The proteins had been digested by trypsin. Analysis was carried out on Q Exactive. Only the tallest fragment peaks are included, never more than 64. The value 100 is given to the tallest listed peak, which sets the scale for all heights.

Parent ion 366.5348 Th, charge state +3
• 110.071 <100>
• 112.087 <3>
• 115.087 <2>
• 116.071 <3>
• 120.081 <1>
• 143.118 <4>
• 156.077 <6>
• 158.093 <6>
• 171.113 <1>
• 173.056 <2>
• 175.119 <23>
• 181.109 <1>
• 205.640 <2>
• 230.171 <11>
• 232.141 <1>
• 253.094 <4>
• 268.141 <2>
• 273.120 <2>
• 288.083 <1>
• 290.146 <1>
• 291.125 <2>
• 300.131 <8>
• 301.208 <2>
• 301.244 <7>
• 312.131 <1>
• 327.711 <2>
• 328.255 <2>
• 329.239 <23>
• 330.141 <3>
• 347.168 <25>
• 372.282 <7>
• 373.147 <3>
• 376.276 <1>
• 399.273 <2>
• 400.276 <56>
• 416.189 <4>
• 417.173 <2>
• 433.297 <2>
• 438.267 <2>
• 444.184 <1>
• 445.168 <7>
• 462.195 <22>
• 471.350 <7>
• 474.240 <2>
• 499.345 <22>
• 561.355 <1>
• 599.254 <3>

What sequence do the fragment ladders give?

Taking the precursor at m/z 366.5348 with its charge of 3+, we get a neutral mass of 1096.583 Da.

y-ion series, C-terminus onward, starting at 19.018 (water plus a proton):
y1 175.119: +156.101 = R
y2 290.146: +115.027 = D
y3 347.168: +57.022 = G
y4 462.195: +115.027 = possibly D
y5 599.254: +137.059 = H
Taking the last y ion from MH+ leaves 498.34 = a gap that could be L/I + R, after taking off the terminal +229.16

In the b series, reading runs from the N-terminus and begins at a proton (1.007):
b1 329.239: +328.232 = V with the terminal +229.16
b2 400.276: +71.037 = A
b3 499.345: +99.069 = V

So far the sequence reads [+229.1629]-VAVH<115.027>GDR, with masses in place of the unread parts.

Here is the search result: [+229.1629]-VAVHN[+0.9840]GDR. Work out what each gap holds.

N[+0.9840] weighs 115.027, for the gap of 115.027.
Total: 1096.583 Da calculated, 1096.583 Da from the precursor.

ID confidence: confident
Assigned peaks: 175.119 -> y1, 290.146 -> y2, 347.168 -> y3, 462.195 -> y4, 599.254 -> y5, 300.131 -> y5 2+, 329.239 -> b1, 400.276 -> b2, 499.345 -> b3, 158.093 -> y1-NH3, 273.120 -> y2-NH3, 330.141 -> y3-NH3, 444.184 -> y4-H2O, 445.168 -> y4-NH3, 291.125 -> y5-H2O 2+, 301.244 -> a1, 372.282 -> a2, 471.350 -> a3, 143.118 -> AV-CO internal, 171.113 -> AV internal, 173.056 -> N[+0.9840]G internal, 253.094 -> HN[+0.9840] internal, 288.083 -> N[+0.9840]GD internal, 110.071 -> imm H, 112.087 -> imm R-NH3, 230.171 -> cleaved tag